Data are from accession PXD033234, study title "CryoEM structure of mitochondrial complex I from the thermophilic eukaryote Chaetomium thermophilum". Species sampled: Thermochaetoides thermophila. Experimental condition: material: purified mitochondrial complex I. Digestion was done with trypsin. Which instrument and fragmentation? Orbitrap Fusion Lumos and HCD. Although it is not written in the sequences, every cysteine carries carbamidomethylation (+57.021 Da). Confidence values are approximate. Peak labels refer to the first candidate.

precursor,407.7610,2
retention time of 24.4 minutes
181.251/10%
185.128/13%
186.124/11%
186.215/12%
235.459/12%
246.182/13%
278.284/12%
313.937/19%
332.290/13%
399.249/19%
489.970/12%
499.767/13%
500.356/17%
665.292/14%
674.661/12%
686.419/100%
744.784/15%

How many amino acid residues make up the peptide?
7 residues in total.

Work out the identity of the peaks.
500.36: y4; 686.42: y6; 186.12: b2; 399.25: precursor-17^2+

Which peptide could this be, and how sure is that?
KGEIVLR
Probability correct: 90%
Competing matches: none found